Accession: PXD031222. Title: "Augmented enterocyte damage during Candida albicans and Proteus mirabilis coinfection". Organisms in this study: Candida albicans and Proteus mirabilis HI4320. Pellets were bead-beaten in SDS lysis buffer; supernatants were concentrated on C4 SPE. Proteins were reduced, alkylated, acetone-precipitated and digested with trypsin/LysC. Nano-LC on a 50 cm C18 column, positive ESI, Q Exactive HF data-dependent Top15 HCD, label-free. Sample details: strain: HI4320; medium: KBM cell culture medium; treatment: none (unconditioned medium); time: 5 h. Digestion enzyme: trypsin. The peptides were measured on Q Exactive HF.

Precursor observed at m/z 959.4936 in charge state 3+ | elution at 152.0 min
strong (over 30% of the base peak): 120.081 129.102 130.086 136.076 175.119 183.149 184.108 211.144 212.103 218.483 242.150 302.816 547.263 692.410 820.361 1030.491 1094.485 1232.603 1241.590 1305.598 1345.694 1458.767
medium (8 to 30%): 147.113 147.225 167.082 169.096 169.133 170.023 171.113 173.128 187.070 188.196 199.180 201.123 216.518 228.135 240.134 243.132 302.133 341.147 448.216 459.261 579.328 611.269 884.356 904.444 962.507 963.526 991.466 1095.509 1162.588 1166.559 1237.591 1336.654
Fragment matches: 175.119 [y1] | 611.269 [y5] | 884.356 [y8] | 1094.485 [y10] | 1305.598 [y12] | 242.150 [b2] | 692.410 [b6] | 1232.603 [b11] | 1345.694 [b12] | 1458.767 [b13] | 547.263 [y5-CH4SO] | 820.361 [y8-CH4SO] | 1030.491 [y10-CH4SO] | 1241.590 [y12-CH4SO] | 341.147 [internal PNE]
Interpretation: IQSLLHPNEEALILPNPISADM(ox)SAMR
Posterior probability: 60%
Runners-up: IQSLLHPNEEALILPNPISADMSAM(ox)R (confidence 30%)
Same sequence; the site is what is uncertain.
Protein's organism: Proteus mirabilis